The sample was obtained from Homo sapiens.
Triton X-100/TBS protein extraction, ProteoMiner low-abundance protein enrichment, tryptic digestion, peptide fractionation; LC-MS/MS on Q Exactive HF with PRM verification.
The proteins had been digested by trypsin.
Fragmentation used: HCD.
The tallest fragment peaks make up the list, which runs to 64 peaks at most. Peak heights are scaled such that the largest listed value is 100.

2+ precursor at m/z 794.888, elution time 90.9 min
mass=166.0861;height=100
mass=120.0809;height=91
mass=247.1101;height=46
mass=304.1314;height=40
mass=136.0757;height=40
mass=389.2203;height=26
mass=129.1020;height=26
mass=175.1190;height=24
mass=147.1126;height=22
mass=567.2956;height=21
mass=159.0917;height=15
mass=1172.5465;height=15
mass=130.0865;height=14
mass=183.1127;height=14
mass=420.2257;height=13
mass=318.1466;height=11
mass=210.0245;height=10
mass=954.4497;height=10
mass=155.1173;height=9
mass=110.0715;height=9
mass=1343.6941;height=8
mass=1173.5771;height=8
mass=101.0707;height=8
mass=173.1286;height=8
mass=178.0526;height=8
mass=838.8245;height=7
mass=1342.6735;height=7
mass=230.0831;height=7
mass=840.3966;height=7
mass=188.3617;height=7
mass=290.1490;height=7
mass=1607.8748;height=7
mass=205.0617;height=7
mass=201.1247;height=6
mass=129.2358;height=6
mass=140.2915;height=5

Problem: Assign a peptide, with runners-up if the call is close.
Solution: VM(ox)GIFANC(cam)IFC(cam)LK
ID confidence: firm, 99%

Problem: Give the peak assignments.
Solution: 120.0809 (imm(F)), 129.1020 (y(1)-18), 130.0865 (y(1)-17), 147.1126 (y(1)), 183.1127 (b(2)-64), 205.0617 (int. M(ox)G), 247.1101 (b(2)), 304.1314 (b(3)), 318.1466 (int. M(ox)GI), 420.2257 (y(3)), 567.2956 (y(4)), 840.3966 (y(6)), 954.4497 (y(7)), 1172.5465 (y(9)), 1342.6735 (y(11))